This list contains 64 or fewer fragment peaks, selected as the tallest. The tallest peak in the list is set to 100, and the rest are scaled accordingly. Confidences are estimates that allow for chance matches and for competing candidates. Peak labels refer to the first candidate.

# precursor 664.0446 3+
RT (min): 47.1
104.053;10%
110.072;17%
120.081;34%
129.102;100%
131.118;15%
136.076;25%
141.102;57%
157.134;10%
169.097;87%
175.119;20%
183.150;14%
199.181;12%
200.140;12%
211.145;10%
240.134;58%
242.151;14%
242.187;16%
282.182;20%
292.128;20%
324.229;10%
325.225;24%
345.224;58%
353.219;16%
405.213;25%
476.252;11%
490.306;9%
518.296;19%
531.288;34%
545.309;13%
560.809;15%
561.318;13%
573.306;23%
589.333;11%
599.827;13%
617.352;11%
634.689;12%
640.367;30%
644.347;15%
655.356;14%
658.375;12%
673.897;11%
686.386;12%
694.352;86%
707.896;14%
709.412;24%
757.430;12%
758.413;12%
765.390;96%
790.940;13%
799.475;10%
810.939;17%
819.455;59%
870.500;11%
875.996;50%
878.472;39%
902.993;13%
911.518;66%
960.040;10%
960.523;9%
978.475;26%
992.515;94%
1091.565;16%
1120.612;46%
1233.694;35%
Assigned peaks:
m/z 175.12: y1 +R
m/z 345.22: y3 +GL
m/z 531.29: y5 +AD
m/z 694.35: y6 +Y
m/z 765.39: y7 +A
m/z 878.47: y8 +L
m/z 992.52: y9 +N
m/z 1120.61: y10 +K
m/z 560.81: y10++
m/z 1233.69: y11 +L
m/z 617.35: y11++
m/z 673.90: y12++ +I
m/z 709.41: y13++ +A
m/z 790.94: y14++ +Y
m/z 819.46: y15++ +G
m/z 876.00: y16++ +L
m/z 911.52: y17++ +A
m/z 960.04: y18++ +P
m/z 640.37: y18+++
m/z 169.10: b2 +AP
m/z 240.13: b3 +A
m/z 353.22: b4 +L
m/z 573.31: b6 +GY
m/z 644.35: b7 +A
m/z 757.43: b8 +I
m/z 870.50: b9 +L
m/z 810.94: y15-NH3++
m/z 902.99: y17-NH3++
m/z 141.10: a2
m/z 325.23: a4
m/z 545.31: a6
m/z 242.15: int ALG
m/z 242.19: int LK
m/z 282.18: int PAL
m/z 292.13: int GYA
m/z 405.21: int ALGY
m/z 136.08: immonium Y
Proposed peptide: APALGYAILKNLAYADGLR, probability 0.99
Modified residues: none; Molecular formula: C92H148N24O25; Theoretical neutral mass: 1989.1047 Da; Precursor mass error: +3.6 ppm; Explained intensity: 74%; Order not fixed by the main ion series: A15-D16, G17-L18

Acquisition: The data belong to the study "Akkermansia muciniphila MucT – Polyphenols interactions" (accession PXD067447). Sample source (organism): Akkermansia muciniphila ATCC BAA-835. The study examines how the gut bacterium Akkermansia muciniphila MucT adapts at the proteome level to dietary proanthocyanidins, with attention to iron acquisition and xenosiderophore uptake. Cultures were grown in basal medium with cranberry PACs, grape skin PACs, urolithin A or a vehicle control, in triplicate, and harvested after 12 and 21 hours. Sample details: strain: MucT (ATCC BAA-835); material: cells; medium: basal medium; treatment: vehicle control; time: 12 h. Digestion was done with trypsin. Precursors were fragmented using HCD; instrument: Orbitrap Exploris 480.